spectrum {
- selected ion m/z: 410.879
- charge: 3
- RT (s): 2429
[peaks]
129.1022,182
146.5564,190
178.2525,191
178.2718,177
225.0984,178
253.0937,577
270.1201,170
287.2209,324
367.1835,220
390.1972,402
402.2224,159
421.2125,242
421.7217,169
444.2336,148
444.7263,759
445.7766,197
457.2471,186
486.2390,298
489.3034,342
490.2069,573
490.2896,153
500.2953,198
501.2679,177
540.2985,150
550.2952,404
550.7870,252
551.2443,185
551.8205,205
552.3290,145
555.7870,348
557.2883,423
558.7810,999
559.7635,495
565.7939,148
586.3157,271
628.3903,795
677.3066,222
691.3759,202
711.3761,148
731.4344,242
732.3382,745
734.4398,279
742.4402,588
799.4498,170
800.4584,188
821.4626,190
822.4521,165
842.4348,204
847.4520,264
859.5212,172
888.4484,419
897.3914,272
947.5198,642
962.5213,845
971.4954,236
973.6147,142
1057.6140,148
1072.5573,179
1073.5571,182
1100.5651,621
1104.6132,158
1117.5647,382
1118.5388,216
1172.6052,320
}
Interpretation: DHYGNKRLDL
ID confidence: 99%
Protein match: DNA-directed RNA polymerase II subunit RPB2 (POLR2B, P30876) | Position in protein: 386-395 | Order taken from the database: none
Explained peaks: 225.0984 a2, 253.0937 b2, 270.1201 c2, 444.7263 c7 2+, 490.2069 c4, 500.2953 z4, 501.2679 c8 2+, 550.2952 z9 2+, 558.7810 c9 2+, 628.3903 z5, 732.3382 c6, 742.4402 z6, 799.4498 z7, 800.4584 z7+H, 888.4484 c7, 962.5213 z8

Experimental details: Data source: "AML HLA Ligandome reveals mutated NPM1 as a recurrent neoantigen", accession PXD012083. The analysed material came from Homo sapiens. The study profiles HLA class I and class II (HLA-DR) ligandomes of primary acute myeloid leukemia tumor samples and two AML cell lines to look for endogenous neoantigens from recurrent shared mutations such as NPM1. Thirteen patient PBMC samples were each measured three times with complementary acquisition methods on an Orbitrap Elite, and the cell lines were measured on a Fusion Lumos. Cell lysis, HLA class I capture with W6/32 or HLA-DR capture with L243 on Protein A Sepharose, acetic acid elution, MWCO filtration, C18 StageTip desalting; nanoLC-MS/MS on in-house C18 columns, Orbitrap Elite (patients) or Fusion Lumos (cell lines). Recorded for this sample: clinical group: acute myeloid leukemia; extract: HLA-bound peptides (immunoprecipitation). Measurement was carried out with no protease digestion. Fragmentation by EThcD.